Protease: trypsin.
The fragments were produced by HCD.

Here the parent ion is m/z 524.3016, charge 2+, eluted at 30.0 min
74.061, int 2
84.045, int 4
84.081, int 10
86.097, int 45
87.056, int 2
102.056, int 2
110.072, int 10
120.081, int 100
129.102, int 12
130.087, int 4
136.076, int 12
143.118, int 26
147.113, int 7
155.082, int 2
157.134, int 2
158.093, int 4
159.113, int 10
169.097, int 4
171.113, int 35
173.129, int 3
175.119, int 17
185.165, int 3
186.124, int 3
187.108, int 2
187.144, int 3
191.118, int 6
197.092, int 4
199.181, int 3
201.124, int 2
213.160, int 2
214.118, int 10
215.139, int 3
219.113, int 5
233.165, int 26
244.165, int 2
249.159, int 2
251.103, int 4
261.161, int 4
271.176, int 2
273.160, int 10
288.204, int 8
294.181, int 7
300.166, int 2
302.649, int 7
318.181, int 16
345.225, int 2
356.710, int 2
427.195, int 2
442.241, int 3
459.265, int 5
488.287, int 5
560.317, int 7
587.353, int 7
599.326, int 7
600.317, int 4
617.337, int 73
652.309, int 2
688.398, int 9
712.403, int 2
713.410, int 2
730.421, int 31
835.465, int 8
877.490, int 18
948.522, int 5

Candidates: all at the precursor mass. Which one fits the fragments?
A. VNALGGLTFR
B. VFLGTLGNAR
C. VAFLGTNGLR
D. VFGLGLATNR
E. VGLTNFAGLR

VAFLGTNGLR, option C. Matched ions (b and y): 3 for A, 3 for B, 12 for C, 3 for D and 4 for E.

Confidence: confident, 99%
What each peak is: 120.081 imm F, 617.337 y6, 86.097 imm L/I, 171.113 b2, 730.421 y7, 233.165 int(FL-CO), 143.118 a2, 877.490 y8, 175.119 y1, 318.181 b3, 288.204 y2, 560.317 y5, 599.326 y6-H2O, 191.118 int(AF-CO), 488.287 b5, 459.265 y4, 948.522 y9, 219.113 int(AF), 261.161 int(FL), 158.093 y1-NH3, 442.241 y4-NH3, 271.176 y2-NH3, 345.225 y3, 74.061 imm T, 87.056 imm N, 356.710 y7-H2O^2+